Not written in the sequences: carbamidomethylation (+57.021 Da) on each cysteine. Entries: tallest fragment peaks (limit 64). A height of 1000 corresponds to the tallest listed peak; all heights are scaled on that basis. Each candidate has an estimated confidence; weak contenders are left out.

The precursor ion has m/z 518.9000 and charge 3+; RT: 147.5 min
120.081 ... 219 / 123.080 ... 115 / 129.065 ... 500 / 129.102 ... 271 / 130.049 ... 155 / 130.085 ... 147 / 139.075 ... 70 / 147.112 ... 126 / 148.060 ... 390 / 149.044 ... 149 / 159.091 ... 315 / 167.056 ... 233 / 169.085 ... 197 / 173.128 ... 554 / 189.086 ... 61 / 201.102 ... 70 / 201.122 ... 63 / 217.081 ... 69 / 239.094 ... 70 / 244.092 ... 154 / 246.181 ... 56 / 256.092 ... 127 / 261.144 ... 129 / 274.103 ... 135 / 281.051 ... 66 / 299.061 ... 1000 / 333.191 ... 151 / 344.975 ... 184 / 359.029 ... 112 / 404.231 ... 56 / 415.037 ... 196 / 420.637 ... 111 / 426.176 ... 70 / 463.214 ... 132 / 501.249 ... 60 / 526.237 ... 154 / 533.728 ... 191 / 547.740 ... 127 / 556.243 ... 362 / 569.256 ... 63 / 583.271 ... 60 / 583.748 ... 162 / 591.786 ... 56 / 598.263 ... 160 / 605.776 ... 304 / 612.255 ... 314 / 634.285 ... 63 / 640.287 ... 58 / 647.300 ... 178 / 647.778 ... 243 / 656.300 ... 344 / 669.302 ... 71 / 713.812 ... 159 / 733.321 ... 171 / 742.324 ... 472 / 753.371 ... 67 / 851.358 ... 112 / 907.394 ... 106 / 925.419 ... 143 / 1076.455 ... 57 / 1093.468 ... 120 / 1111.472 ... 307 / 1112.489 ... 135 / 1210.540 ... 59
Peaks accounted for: y1 +E (148.060) | y2 +L (261.144) | y5 +LVE[Cation:Ca] (640.287) | y6 +L (753.371) | y8 +GD (925.419) | y10 +GE (1111.472) | y11 +V (1210.540) | b2 +AG (129.065) | b3 +D (244.092) | y1-H2O (130.049) | y8-H2O (907.394) | y10-H2O (1093.468) | b7-H2O (612.255) | GDT-H2O internal (256.092) | GDT internal (274.103)
Peptide call: AGDTVGEGDLLVELE, carrying a calcium ion in place of two protons (+37.947 Da) at an undetermined site
Match probability: 90%
Protein match: Propionyl-CoA carboxylase alpha chain, mitochondrial (Pcca, Q91ZA3) | Position in protein: 710-724 | Measured neutral mass: 1553.678 Da

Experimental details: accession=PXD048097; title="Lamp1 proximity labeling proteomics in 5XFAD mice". Organism of origin: Mus musculus. Enzyme used for proteolysis: trypsin. The measurements used Q Exactive as the mass spectrometer and HCD for fragmentation.